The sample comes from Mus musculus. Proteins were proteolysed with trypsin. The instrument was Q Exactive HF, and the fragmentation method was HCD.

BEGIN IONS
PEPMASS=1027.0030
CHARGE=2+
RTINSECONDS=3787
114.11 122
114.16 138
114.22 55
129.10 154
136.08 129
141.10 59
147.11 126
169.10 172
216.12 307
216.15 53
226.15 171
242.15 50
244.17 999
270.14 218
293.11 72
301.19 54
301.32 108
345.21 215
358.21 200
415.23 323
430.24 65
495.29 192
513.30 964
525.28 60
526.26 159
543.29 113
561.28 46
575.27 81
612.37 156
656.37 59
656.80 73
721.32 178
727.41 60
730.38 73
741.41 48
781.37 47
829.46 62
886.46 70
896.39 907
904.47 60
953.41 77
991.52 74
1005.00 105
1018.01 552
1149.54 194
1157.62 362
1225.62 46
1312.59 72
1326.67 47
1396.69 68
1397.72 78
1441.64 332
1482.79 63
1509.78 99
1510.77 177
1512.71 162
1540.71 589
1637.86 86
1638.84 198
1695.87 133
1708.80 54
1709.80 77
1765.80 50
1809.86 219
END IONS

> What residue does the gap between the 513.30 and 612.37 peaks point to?
The distance between the peaks is 99.07, which fits the residue mass of valine (V), 99.07.

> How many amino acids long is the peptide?
A total of 19 residues.

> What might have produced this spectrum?
- SVSRGMYDGPVYEVPATPK	99%

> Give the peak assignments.
244.17 = y2, 513.30 = y5, 896.39 = b8, 1540.71 = b14, 1157.62 = y11, 1441.64 = b13, 1809.86 = b17, 270.14 = internal PAT, 345.21 = y3, 1149.54 = b11, 495.29 = y5-H2O, 721.32 = b13^2+, 169.10 = b2-H2O, 226.15 = y2-H2O, 1512.71 = a14, 612.37 = y6, 129.10 = y1-H2O, 136.08 = imm Y, 147.11 = y1, 575.27 = b11^2+, 953.41 = b9, 1709.80 = b16 M+1, 656.80 = b12^2+, 293.11 = internal YE, 1312.59 = b12, 886.46 = y8-H2O, 430.24 = b4, 904.47 = y8, 1708.80 = b16, 741.41 = y7, 781.37 = b7

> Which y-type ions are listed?
y1, y2, y3, y5, y6, y7, y8 and y11.

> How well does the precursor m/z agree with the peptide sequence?
Calculated m/z: 1027.0066; error: -3.5 ppm.

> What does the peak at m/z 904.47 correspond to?
m/z 904.47 is y8: the last 8 residues (YEVPATPK), charge 1+.

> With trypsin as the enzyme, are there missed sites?
Cleavage was missed after R4, for a total of 1.